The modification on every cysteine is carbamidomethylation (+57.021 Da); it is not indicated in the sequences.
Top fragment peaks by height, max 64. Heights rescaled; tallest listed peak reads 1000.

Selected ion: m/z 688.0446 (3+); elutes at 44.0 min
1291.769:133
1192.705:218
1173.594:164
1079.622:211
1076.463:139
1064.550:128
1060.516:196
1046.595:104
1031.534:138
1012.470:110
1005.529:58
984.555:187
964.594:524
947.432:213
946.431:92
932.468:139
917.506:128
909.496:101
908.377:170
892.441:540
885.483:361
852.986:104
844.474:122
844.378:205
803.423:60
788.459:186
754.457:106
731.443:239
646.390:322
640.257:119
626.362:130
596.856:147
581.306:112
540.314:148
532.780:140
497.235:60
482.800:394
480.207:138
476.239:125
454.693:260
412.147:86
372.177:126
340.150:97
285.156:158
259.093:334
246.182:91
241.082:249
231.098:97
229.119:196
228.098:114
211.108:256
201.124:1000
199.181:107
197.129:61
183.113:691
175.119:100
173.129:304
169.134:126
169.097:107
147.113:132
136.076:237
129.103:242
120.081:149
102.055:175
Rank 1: EVEENGIVLDPLKATHAVK (secure)
Modifications: none
Chemical formula: C91H152N24O30
Monoisotopic mass: 2061.1106 Da
Precursor mass error: +0.7 ppm
Bond coverage: 12 of 18
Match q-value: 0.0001
Order taken from the database: E1-V2, G6-I7, P11-L12, A14-A17
Matched peaks: y1 at 147.11; y2 at 246.18; y6 at 626.36; y7 at 754.46; y9 at 964.59; y9^2+ at 482.80; y10 at 1079.62; y10^2+ at 540.31; y11 at 1192.71; y11^2+ at 596.86; y12 at 1291.77; y12^2+ at 646.39; y14^2+ at 731.44; y15^2+ at 788.46; y16^2+ at 852.99; y17^2+ at 917.51; b2 at 229.12; y1-H2O at 129.10; y16-NH3^2+ at 844.47; b2-H2O at 211.11; b3-H2O at 340.15; b6-H2O at 640.26; a1 at 102.06; a2 at 201.12; int EE-CO at 231.10; int EE-H2O at 241.08; int EE at 259.09; int NGI at 285.16

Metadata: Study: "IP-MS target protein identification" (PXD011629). Recorded for this sample: material: SDS-PAGE gel band of immunoprecipitate; treatment: immunoprecipitation with monoclonal antibody; extract: antibody pull-down, in-gel digest. Peptides were produced with trypsin as the protease. Peptide fragmentation: HCD.